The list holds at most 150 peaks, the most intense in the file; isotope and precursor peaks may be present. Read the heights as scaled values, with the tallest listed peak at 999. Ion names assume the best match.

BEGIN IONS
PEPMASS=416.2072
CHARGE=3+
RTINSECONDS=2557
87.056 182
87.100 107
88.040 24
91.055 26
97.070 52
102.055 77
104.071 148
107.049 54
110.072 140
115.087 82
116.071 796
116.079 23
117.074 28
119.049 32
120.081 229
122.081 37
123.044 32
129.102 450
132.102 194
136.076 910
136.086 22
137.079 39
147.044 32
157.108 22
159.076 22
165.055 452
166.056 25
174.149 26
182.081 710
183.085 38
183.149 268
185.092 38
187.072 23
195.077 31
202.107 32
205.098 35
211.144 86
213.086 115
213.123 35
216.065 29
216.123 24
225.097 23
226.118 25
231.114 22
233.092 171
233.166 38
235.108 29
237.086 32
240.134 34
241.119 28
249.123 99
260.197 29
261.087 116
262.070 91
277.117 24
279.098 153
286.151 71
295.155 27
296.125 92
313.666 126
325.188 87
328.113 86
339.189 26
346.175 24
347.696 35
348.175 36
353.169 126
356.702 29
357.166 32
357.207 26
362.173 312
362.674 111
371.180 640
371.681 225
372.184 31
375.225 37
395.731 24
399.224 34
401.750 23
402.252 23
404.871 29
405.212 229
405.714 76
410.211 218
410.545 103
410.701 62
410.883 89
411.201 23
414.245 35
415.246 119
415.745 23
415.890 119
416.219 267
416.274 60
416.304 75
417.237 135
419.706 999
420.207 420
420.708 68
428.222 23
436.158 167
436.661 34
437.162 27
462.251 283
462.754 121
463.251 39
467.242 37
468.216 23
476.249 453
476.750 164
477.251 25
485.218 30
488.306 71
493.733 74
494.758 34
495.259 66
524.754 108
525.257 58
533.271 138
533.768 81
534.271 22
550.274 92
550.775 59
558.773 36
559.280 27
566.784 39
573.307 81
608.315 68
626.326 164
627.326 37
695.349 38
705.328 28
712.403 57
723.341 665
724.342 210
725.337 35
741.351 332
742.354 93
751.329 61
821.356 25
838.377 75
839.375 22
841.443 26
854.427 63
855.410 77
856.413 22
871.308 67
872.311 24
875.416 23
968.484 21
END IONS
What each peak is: y1 +Y at 182.081, y2 +N at 296.125, b2 +RE at 286.151, b3 +K at 414.245, b5 +PD at 626.326, b5^2 at 313.666, b6 +D at 741.351, b6^2 at 371.180, b7^2 +P at 419.706, b8^2 +L at 476.249, b9^2 +N at 533.271, y2-NH3 at 279.098, b5-H2O at 608.315, b6-H2O at 723.341, b6-H2O^2 at 362.173, b7-H2O^2 at 410.701, b8-H2O^2 at 467.242, b9-NH3^2 at 524.754, int. PL-CO at 183.149, int. PD-CO at 185.092, int. PL at 211.144, int. PD at 213.086, int. PLN at 325.188, int. PDD at 328.113, imm(N) at 87.056, imm(D) at 88.040, imm(E) at 102.055, imm(Y) at 136.076, imm(Y) isotope at 137.079, y1 isotope at 183.085, b6-H2O^2 isotope at 362.674, b6^2 isotope at 371.681, b6^2 2nd isotope at 372.184, b7-H2O^2 isotope at 411.201, b7^2 isotope at 420.207, b7^2 2nd isotope at 420.708, b8^2 isotope at 476.750, b8^2 2nd isotope at 477.251, b9-NH3^2 isotope at 525.257, b9^2 isotope at 533.768, b9^2 2nd isotope at 534.271, b5 isotope at 627.326, b6-H2O isotope at 724.342, b6 isotope at 742.354
Best candidate: REKPDDPLNY (high)
Molecular formula: C54H83N15O19; Precursor error: +0.6 ppm; Bonds covered: 7 of 9; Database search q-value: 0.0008; Neutral mass: 1245.600 Da; Order not fixed by the main ion series: R1-E2, P4-D5

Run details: The sample comes from Homo sapiens. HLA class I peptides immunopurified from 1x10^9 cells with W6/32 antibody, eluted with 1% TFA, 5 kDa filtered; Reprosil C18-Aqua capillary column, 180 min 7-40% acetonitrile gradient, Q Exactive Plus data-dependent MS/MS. Data were acquired on peptides that had not been treated with a protease. The spectra were recorded with HCD fragmentation.